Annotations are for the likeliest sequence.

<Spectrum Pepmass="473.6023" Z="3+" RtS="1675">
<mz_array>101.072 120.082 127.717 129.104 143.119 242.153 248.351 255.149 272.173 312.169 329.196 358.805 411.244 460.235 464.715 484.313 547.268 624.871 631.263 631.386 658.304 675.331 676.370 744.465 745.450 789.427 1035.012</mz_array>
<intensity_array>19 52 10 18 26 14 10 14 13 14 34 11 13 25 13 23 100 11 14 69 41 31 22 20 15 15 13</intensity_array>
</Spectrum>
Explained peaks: 272.173 is y2, 329.196 is y3, 460.235 is y4, 547.268 is y5, 675.331 is y6, 484.313 is b4, 631.386 is b5, 744.465 is b6, 255.149 is y2-17, 312.169 is y3-17, 658.304 is y6-17, 242.153 is int LQ, 101.072 is immonium Q, 120.082 is immonium F
Proposed peptide: KELIFLQSMGPR
Assignment confidence: near certain, 99%
PTMs: none
Formula: C64H107N17O17S
Calculated monoisotopic mass: 1417.7752 Da
Bonds covered: 7 of 11
Protein: Phenylacetate--CoA ligase family protein (C3Y92_07680, A0A4P6HKR7)
Measured neutral mass: 1417.785 Da
Stretches of unproven order: K1-I4, P11-R12

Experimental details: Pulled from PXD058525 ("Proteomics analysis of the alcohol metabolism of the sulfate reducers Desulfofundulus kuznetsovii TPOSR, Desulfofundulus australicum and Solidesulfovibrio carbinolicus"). Sample conditions: material: cells; genotype: wild type; treatment: electron donor: ethanol; dose: 20 mM; medium: sulfate basal medium with cobalt and vitamin B12; time: mid-exponential phase. Protease: trypsin. Mass spectrometer Orbitrap Exploris 480, fragmentation HCD.